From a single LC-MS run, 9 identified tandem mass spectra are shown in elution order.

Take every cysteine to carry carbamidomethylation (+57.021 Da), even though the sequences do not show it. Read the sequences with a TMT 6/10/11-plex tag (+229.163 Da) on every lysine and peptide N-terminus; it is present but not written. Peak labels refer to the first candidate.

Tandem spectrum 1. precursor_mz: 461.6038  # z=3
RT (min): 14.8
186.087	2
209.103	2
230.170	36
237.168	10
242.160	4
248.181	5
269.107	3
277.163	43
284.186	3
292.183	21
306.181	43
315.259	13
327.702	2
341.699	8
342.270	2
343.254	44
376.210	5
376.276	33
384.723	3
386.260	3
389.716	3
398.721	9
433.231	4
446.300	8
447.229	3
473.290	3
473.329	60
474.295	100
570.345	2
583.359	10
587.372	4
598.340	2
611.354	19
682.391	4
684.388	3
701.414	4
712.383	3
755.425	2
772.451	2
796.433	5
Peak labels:
376.28	y1
473.33	y2
237.17	y2²⁺
587.37	y3
701.41	y4
772.45	y5
343.25	b1
474.30	b2
611.35	b3
306.18	b3²⁺
682.39	b4
341.70	b4²⁺
796.43	b5
398.72	b5²⁺
570.35	y3-NH3
684.39	y4-NH3
755.43	y5-NH3
389.72	b5-H2O²⁺
447.23	b6-NH3²⁺
315.26	a1
446.30	a2
583.36	a3
186.09	int. AN
209.10	int. HA
269.11	int. MH
230.17	cleaved tag
Match: IMHANNPK
How sure: almost certain
Share of listed intensity explained: 81%

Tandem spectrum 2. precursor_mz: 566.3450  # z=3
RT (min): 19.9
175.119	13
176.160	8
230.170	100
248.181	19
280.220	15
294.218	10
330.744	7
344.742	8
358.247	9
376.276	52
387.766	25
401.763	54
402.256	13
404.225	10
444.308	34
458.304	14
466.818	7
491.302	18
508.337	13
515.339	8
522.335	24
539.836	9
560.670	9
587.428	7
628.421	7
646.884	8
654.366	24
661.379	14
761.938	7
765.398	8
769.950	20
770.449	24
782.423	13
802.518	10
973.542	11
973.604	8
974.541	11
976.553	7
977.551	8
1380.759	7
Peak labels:
376.28	y1
491.30	y2
654.37	y3
782.42	y4
587.43	b1
294.22	b1²⁺
344.74	b2²⁺
802.52	b3
401.76	b3²⁺
458.30	b4²⁺
522.34	b5²⁺
661.38	b7²⁺
765.40	y4-NH3
560.67	p-NH3³⁺
230.17	cleaved tag
Match: KTNIQYDK
How sure: almost certain
Share of listed intensity explained: 54%

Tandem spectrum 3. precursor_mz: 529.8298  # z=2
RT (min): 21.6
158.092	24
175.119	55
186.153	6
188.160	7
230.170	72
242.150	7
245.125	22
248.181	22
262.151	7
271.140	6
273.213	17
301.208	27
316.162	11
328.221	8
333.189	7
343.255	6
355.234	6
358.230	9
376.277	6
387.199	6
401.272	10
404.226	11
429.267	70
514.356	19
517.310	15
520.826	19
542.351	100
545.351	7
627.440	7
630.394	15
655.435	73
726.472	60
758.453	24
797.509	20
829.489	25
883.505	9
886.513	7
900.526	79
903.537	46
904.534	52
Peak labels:
175.12	y1
262.15	y2
333.19	y3
404.23	y4
517.31	y5
630.39	y6
758.45	y7
301.21	b1
429.27	b2
542.35	b3
655.44	b4
726.47	b5
797.51	b6
158.09	y1-NH3
245.13	y2-NH3
316.16	y3-NH3
387.20	y4-NH3
273.21	a1
401.27	a2
514.36	a3
627.44	a4
520.83	p-H2O²⁺
242.15	int. QL
355.23	int. QLL
230.17	cleaved tag
Match: AQLLAASR
How sure: almost certain
Share of listed intensity explained: 70%

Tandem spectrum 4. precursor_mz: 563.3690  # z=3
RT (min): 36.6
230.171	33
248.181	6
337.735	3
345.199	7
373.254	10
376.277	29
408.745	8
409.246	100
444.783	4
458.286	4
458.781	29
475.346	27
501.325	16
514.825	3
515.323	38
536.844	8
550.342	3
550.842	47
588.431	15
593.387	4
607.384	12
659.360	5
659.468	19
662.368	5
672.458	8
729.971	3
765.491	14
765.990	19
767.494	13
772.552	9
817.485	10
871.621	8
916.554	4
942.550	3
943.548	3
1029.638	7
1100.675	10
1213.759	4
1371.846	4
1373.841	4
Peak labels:
376.28	y1
475.35	y2
588.43	y3
659.47	y4
772.55	y5
871.62	y6
672.46	y8²⁺
345.20	b1
817.49	b3
409.25	b3²⁺
916.55	b4
458.78	b4²⁺
1029.64	b5
515.32	b5²⁺
1100.68	b6
550.84	b6²⁺
1213.76	b7
607.38	b7²⁺
230.17	cleaved tag
Match: DKDVLAIVK
How sure: almost certain
Share of listed intensity explained: 74%

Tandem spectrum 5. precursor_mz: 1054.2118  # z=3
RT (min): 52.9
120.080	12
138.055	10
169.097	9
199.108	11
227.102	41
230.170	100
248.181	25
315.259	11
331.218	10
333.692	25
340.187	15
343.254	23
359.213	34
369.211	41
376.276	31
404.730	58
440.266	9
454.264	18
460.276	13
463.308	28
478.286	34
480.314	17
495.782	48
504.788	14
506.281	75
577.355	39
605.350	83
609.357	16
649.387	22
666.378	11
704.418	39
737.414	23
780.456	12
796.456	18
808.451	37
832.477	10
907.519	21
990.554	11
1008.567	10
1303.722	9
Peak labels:
376.28	y1
463.31	y2
649.39	y3
796.46	y4
1303.72	y9
343.25	b1
480.31	b2
609.36	b3
666.38	b4
333.69	b4²⁺
737.41	b5
369.21	b5²⁺
808.45	b6
404.73	b6²⁺
907.52	b7
454.26	b7²⁺
1008.57	b8
504.79	b8²⁺
990.55	b8-H2O
495.78	b8-H2O²⁺
315.26	a1
780.46	a6
169.10	int. PA
199.11	int. PE-CO
227.10	int. PE
340.19	int. PEI
120.08	immonium F
230.17	cleaved tag
Match: LHEGAAVTMTCASEGLPAPEIFWSK
How sure: almost certain
Share of listed intensity explained: 64%

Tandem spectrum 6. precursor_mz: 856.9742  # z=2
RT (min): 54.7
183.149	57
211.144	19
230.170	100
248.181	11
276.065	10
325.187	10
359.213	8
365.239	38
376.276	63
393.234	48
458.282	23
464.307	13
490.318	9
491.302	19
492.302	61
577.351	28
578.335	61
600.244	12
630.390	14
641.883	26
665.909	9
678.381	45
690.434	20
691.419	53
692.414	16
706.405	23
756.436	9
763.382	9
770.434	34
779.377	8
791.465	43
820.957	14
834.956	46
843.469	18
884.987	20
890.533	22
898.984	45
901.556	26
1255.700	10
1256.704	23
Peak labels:
376.28	y1
359.21	b1
763.38	b4
230.17	cleaved tag
Match: EFQEWFLGAK
How sure: highly likely
Share of listed intensity explained: 16%

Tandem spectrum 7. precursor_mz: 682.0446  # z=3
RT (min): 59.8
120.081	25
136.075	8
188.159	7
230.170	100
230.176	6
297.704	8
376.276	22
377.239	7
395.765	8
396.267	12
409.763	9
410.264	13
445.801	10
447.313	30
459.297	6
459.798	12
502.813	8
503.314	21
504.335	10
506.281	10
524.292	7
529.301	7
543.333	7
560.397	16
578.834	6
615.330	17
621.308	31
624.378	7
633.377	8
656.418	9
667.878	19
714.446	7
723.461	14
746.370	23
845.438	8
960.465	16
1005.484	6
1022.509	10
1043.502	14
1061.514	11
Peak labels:
376.28	y1
447.31	y2
560.40	y3
723.46	y4
615.33	b3
746.37	b4
845.44	b5
960.47	b6
1061.51	b7
410.26	y5-NH3²⁺
1043.50	b7-H2O
120.08	immonium F
136.08	immonium Y
230.17	cleaved tag
Match: QQEMVDTFLYLAK
How sure: almost certain
Share of listed intensity explained: 55%

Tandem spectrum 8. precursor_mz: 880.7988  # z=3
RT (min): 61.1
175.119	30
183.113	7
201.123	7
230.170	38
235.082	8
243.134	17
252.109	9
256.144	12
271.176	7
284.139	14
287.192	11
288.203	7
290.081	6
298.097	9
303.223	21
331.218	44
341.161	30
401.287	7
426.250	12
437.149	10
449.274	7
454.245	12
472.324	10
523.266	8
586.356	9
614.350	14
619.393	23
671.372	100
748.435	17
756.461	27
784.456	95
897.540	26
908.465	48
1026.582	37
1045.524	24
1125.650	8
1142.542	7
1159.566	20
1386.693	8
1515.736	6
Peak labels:
175.12	y1
288.20	y2
401.29	y3
472.32	y4
619.39	y5
748.44	y6
908.47	y7
1045.52	y8
523.27	y8²⁺
1159.57	y9
1386.69	y11
1515.74	y12
331.22	b1
614.35	b3
671.37	b4
784.46	b5
897.54	b6
1026.58	b7
1125.65	b8
271.18	y2-NH3
1142.54	y9-NH3
303.22	a1
586.36	a3
756.46	a5
243.13	int. IE
252.11	int. NH
256.14	int. PW-CO
284.14	int. PW
290.08	int. CE
298.10	int. HC
341.16	int. PWG
437.15	int. CEF
454.25	int. PWGI
230.17	cleaved tag
Match: TPWGIIEVENLNHCEFALLR
How sure: almost certain
Share of listed intensity explained: 94%

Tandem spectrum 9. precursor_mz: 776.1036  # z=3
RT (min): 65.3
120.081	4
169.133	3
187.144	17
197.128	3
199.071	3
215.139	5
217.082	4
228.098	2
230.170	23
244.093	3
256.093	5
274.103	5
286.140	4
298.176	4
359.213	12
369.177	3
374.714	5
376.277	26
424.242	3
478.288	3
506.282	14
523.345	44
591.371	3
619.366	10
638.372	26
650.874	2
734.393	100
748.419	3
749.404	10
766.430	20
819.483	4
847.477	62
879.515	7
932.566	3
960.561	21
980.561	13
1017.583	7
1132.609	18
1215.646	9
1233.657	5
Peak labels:
376.28	y1
523.35	y2
638.37	y3
766.43	y4
879.52	y5
980.56	y6
359.21	b1
506.28	b2
619.37	b3
734.39	b4
847.48	b5
960.56	b6
1017.58	b7
1132.61	b8
1233.66	b9
748.42	y4-H2O
749.40	y4-NH3
374.71	y4-H2O²⁺
1215.65	b9-H2O
478.29	a2
591.37	a3
819.48	a5
932.57	a6
187.14	int. TI-CO
197.13	int. TI-H2O
199.07	int. DT-H2O
215.14	int. TI
217.08	int. DT
244.09	int. QD
256.09	int. GDT-H2O
274.10	int. GDT
286.14	int. LGD
120.08	immonium F
230.17	cleaved tag
Match: EFLDLLGDTITLQDFK
How sure: almost certain
Share of listed intensity explained: 97%

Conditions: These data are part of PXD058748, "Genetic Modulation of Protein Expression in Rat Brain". Sample from Rattus norvegicus. The sample: material: whole brain. The protein sample was treated with trypsin for digestion. Fragmentation by HCD; spectra measured on Orbitrap Fusion.